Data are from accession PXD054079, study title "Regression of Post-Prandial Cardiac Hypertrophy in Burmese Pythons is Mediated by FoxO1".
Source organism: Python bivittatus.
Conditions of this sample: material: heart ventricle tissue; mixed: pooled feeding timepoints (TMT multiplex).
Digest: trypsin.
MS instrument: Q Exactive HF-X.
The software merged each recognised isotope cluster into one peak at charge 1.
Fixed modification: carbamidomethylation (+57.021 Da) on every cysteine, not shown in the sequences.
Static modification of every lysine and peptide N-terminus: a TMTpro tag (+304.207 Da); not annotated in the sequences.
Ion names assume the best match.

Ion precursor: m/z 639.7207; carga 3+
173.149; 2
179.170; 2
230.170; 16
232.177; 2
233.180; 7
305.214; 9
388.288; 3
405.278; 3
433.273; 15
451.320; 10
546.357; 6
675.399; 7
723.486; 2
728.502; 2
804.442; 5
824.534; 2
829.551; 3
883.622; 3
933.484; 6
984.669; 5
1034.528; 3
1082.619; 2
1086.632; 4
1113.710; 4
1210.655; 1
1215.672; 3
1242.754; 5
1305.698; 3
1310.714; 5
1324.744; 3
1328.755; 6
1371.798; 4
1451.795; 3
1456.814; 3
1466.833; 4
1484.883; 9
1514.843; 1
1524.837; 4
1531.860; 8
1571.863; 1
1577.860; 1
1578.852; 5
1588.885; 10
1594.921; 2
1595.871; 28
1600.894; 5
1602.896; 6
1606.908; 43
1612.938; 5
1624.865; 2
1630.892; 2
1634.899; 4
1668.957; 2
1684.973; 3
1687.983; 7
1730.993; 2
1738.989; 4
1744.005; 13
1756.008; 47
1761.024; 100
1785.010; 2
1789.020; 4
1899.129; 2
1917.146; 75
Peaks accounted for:
451.320 y1 +K
984.669 y3 +KT
1113.710 y4 +E
1242.754 y5 +E
1371.798 y6 +E
1484.883 y7 +L
433.273 b1 +Q
546.357 b2 +L
675.399 b3 +E
804.442 b4 +E
933.484 b5 +E
1466.833 b7 +KT
405.278 a1
1917.146 p
305.214 whole tag
Peptide candidates:
1. QLEEEKTK (strong)
Theoretical neutral mass: 1916.1400 Da
Explained intensity: 30%
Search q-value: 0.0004
Protein match: Abscission/NoCut checkpoint regulator (ZFYVE19, A0A9F3QRU5)
Organism: Python bivittatus